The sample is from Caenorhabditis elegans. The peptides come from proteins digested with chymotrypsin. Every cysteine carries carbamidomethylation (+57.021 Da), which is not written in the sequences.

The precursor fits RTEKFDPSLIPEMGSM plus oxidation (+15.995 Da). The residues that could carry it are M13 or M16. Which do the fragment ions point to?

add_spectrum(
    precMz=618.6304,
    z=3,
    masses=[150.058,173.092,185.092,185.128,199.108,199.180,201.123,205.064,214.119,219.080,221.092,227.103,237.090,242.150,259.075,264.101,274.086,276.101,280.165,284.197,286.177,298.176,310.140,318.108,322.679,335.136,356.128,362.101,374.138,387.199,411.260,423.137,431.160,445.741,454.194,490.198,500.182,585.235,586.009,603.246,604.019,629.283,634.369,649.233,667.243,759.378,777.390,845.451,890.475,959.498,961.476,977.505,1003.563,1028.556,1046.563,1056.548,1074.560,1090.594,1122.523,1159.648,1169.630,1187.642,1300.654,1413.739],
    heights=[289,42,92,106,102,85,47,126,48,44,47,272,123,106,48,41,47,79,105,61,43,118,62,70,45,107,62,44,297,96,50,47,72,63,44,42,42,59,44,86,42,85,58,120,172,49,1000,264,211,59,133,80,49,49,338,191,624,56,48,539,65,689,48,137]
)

Site assignment: M13 (RTEKFDPSLIPEM[Oxidation]GSM). M13 accounts for y1 at 150.058 and y2 at 237.090, which M16 cannot do.

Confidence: 0.99
Ions assigned:
mz,ion
150.058,y1
185.092,PS internal
199.108,PE-CO internal
201.123,SL internal
205.064,M[Oxidation]G internal
219.080,y2-H2O
227.103,PE internal
237.090,y2
276.101,y3-H2O
280.165,PSL-H2O internal
298.176,PSL internal
322.679,b5-H2O++
356.128,PEM[Oxidation]-H2O internal
374.138,PEM[Oxidation] internal
387.199,b3
411.260,PSLI internal
423.137,y4-H2O
431.160,PEM[Oxidation]G internal
603.246,y6-CH4SO
649.233,y6-H2O
667.243,y6
759.378,b6-H2O
777.390,b6
961.476,b8
1046.563,a9
1056.548,b9-H2O
1074.560,b9
1159.648,a10
1169.630,b10-H2O
1187.642,b10
1413.739,b12